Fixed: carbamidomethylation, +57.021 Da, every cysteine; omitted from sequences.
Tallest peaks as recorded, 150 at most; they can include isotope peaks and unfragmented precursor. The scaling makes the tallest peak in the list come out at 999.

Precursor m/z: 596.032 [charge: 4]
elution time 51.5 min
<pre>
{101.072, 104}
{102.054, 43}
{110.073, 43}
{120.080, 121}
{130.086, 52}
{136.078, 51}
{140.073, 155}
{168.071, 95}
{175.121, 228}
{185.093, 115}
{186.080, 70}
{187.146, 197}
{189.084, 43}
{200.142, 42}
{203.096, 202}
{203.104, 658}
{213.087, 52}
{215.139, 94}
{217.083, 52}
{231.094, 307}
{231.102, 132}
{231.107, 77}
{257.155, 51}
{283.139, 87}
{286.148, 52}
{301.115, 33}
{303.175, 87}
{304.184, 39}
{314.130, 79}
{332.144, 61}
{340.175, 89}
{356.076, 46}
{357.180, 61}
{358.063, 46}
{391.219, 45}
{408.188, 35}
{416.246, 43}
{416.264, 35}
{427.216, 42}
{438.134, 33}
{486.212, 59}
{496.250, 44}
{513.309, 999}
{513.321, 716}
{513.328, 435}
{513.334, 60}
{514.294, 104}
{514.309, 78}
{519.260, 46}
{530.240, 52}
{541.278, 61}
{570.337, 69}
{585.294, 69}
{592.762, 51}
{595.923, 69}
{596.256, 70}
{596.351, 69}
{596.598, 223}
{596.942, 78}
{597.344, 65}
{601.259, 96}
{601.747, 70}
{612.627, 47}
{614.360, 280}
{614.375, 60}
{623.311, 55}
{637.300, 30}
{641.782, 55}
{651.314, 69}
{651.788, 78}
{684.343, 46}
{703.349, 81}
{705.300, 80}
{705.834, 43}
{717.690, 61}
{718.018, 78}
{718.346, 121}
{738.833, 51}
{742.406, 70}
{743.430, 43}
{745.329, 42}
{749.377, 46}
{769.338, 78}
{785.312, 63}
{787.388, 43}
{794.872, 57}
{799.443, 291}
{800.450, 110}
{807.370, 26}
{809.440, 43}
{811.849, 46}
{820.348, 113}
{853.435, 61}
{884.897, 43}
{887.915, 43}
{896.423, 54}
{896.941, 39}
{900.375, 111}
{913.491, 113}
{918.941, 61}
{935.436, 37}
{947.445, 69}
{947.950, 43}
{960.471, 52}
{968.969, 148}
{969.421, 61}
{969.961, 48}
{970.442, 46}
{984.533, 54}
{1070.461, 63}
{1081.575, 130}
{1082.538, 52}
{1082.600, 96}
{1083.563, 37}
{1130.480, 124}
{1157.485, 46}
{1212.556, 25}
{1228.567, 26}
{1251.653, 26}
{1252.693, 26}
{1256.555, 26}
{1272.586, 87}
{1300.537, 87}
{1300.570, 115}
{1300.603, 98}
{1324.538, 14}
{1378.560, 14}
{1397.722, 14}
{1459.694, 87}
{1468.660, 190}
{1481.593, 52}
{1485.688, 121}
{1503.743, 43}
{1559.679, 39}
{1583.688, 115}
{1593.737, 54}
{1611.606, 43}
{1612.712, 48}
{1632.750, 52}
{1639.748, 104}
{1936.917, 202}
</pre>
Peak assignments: 513.309 is y4, 203.104 is a2, 231.094 is b2, 799.443 is y7, 614.360 is y5, 175.121 is y1, 1936.917 is y18, 187.146 is internal TI-CO, 1468.660 is b14, 968.969 is y18++, 1081.575 is y10, 1130.480 is b10, 120.080 is immonium F, 1485.688 is y14-H2O, 1300.570 is b12, 913.491 is y8, 800.450 is y7 iso1, 1639.748 is b16, 101.072 is immonium Q, 215.139 is internal TI, 283.139 is internal PAN, 303.175 is y2, 314.130 is b3-H2O, 742.406 is y6, 585.294 is b6-H2O, 332.144 is b3, 984.533 is y9, 213.087 is b2-H2O, 286.148 is y2-NH3, 960.471 is b9-NH3, 391.219 is y7-H2O++, 102.054 is immonium E, 1503.743 is y14, 427.216 is b4-H2O, 416.264 is y3
Top hit: TETITGFQVDAVPANGQTPIQR plus a calcium ion in place of two protons (+37.947 Da), site not determined
Certainty: probable
Also possible: none found
Neutral mass: 2380.099 Da

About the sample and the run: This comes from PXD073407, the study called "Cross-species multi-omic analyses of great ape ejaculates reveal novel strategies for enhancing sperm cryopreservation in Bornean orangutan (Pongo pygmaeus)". Species listed for the study: Pan troglodytes and Pongo pygmaeus. Recorded for this sample: material: seminal plasma. Protease: trypsin. Recorded on Orbitrap Fusion.